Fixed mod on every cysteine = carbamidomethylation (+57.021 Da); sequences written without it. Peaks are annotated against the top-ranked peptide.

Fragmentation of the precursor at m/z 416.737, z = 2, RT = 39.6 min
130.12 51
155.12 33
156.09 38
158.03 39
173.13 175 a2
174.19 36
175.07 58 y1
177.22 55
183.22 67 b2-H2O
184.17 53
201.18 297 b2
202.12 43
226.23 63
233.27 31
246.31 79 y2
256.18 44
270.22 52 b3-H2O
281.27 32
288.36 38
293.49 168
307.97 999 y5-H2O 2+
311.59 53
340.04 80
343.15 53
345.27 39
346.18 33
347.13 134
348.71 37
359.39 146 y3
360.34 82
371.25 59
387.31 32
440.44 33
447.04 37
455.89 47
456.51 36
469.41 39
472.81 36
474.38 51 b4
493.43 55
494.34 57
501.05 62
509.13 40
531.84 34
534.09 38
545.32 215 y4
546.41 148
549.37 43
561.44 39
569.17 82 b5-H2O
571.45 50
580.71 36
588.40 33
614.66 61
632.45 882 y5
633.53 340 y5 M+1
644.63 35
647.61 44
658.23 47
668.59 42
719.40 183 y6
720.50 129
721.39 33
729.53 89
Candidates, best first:
#1 ISSWLAR [99%]
Bonds covered: 6 of 6
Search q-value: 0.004
Precursor neutral mass: 831.459 Da
Termini: one end was not made by the enzyme
Order taken from the database: none

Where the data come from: Sample organism: Sus scrofa domesticus. Sample details: strain: Pietrain; material: epididymal spermatozoa; health: mature fertile; fraction: gel band 18; extract: SDS extraction, SDS-PAGE in-gel tryptic digest. Digestion enzyme: trypsin. Data were collected with CID fragmentation on LTQ Orbitrap Velos. Fragment tolerance: 0.5 m/z.